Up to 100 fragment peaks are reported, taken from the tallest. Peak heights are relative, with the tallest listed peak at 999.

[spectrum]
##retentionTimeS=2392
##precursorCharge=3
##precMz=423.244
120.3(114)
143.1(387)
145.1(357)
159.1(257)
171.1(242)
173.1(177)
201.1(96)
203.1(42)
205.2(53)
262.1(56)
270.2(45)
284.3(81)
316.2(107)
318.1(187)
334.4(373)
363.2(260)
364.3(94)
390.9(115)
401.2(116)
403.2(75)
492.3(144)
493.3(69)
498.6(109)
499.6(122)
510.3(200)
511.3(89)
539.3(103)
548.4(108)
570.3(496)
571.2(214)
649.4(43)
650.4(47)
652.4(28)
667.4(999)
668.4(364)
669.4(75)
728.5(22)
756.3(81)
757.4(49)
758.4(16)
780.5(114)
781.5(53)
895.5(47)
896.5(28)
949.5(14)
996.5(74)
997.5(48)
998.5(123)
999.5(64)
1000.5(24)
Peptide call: VAVCDIPPRGLK (99%)
Modified residues: none; Elemental formula: C56H98N16O15S; Intensity explained: 57%; Bond coverage: 7 of 11; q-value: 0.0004; Observed mass: 1266.710 Da
Peaks accounted for:
667.4 → y(6)
570.3 → y(5)
143.1 → a(2)
334.4 → y(6) 2+
668.4 → y(6) isotope
159.1 → y(3) 2+
171.1 → b(2)
571.2 → y(5) isotope
998.5 → y(9)
499.6 → y(9) 2+
390.9 → y(7) 2+
780.5 → y(7)
999.5 → y(9) isotope
781.5 → y(7) isotope
650.4 → y(6)-NH3
895.5 → y(8)
270.2 → b(3)
896.5 → y(8) isotope

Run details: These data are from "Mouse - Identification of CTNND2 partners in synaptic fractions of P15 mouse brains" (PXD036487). The sample comes from Mus musculus. Experimental condition: strain: Swiss; material: brain synaptic membrane fraction; time: postnatal day 15. The digesting enzyme was trypsin. Run on Orbitrap Fusion, fragmented with HCD. Fragment tolerance: 0.5 m/z.